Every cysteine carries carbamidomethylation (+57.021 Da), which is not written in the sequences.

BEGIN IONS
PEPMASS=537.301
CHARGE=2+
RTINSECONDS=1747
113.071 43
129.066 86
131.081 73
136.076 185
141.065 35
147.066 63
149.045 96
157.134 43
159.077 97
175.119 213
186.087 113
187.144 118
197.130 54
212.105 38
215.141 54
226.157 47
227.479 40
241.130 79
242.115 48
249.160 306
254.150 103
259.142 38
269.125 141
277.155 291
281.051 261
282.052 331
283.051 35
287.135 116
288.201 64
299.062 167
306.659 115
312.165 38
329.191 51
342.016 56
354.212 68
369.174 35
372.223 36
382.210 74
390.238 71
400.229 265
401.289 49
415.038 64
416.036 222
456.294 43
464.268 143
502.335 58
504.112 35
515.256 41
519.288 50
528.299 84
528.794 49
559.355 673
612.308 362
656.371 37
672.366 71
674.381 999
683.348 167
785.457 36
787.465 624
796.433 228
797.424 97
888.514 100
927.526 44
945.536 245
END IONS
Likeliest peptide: GAGTLDGTLIR [very high]
Elemental formula: C45H80N14O16 | Monoisotopic mass: 1072.5877 Da | Bond coverage: 9 of 10 | Residues whose order the peaks leave open: G1-A2
Labelled peaks: 129.066 is b2, 131.081 is internal GT-CO, 141.065 is internal GT-H2O, 159.077 is internal GT, 175.119 is y1, 186.087 is b3, 259.142 is a4, 269.125 is b4-H2O, 287.135 is b4, 288.201 is y2, 382.210 is b5-H2O, 401.289 is y3, 464.268 is y9-H2O²⁺, 502.335 is y4, 528.299 is precursor-H2O²⁺, 559.355 is y5, 656.371 is y6-H2O, 674.381 is y6, 787.465 is y7, 888.514 is y8, 927.526 is y9-H2O, 945.536 is y9

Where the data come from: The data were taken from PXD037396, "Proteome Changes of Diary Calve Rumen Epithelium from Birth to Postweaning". The specimen is from Bos taurus. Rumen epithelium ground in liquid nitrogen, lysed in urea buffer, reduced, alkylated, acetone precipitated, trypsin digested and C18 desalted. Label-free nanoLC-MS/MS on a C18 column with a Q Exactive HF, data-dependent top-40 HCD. Experimental condition: strain: Holstein; material: rumen epithelium. The proteins were cleaved with trypsin. Note that the data were acquired on Q Exactive HF with HCD fragmentation.